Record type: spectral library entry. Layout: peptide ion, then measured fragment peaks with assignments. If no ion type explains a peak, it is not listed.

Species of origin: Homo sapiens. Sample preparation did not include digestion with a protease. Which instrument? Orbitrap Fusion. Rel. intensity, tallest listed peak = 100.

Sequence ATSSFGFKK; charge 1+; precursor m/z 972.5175
147.113=17 "y1"
173.092=13 "b2"
257.197=15 "y2-H2O"
275.208=47 "y2"
379.162=18 "internal-SSFG"
479.297=100 "y4"
626.367=54 "y5"
713.397=39 "y6"
Reliability: very strong, 99%

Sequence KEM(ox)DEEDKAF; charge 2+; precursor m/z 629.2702
120.081=11 "immonium F"
166.087=24 "y1"
237.124=7 "y2"
240.135=27 "b2-H2O"
538.217=13 "b9-NH3(2+)"
649.246=10 "b5"
714.291=12 "b6-CH4SO"
778.292=20 "b6"
829.322=59 "b7-CH4SO"
893.319=100 "b7"
957.413=32 "b8-CH4SO"
1092.458=46 "b9"
Reliability: very strong, 99%

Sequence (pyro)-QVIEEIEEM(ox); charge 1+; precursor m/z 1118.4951
166.053=65 "y1"
277.086=30 "y2-H2O"
296.198=25 "a3"
324.192=100 "b3"
354.167=14 "internal-IEE-H2O"
372.178=83 "internal-IEE"
406.129=20 "y3-H2O"
453.235=95 "b4"
582.277=60 "b5"
Reliability: very strong, 99%

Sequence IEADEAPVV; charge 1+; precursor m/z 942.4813
215.139=18 "a2"
217.155=15 "y2"
243.134=42 "b2"
268.166=15 "internal-APV"
298.104=31 "internal-EAD-H2O"
314.173=23 "b3"
314.208=78 "y3"
316.114=100 "internal-EAD"
385.245=15 "y4"
387.151=33 "internal-ADEA"
429.198=25 "b4"
445.157=24 "internal-EADE"
530.246=8 "a5"
540.231=7 "b5-H2O"
558.241=12 "b5"
629.277=8 "b6"
Reliability: very strong, 99%

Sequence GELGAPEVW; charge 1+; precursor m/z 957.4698
187.071=24 "b2"
205.097=23 "y1"
242.150=13 "internal-LGA"
298.140=9 "internal-APE"
300.156=11 "b3"
304.166=51 "y2"
326.171=100 "internal-PEV"
329.182=21 "a4"
357.177=20 "b4"
397.209=7 "internal-APEV"
400.219=13 "a5"
428.215=11 "b5"
530.261=47 "y4"
Reliability: very strong, 99%